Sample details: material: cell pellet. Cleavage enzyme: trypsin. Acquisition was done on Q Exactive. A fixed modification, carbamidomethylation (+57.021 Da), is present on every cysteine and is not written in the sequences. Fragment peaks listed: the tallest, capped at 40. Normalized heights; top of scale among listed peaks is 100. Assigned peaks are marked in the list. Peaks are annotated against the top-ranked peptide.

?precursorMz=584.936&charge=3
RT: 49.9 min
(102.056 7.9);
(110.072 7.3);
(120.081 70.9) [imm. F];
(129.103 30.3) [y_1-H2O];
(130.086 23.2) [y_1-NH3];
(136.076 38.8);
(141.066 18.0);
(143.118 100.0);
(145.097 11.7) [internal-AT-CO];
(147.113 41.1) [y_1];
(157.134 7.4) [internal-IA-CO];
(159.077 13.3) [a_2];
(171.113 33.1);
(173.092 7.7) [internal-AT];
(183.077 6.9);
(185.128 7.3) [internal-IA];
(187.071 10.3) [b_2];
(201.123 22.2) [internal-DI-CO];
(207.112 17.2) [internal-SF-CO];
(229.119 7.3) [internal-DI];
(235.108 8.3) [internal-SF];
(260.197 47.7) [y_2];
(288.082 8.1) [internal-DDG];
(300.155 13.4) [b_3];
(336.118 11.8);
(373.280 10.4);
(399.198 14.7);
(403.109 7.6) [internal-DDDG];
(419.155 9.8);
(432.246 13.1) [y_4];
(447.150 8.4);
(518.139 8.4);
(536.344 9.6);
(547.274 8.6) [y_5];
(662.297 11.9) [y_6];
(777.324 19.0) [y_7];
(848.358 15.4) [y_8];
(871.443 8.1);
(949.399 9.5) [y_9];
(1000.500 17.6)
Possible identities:
1. ADIAQSFATADDDGDIK - 0.99
Modified residues: none; Explained intensity: 58%; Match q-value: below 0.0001; Source protein: Cytoplasmic filament protein A (cfpA, Q9RR47); Location: 601-617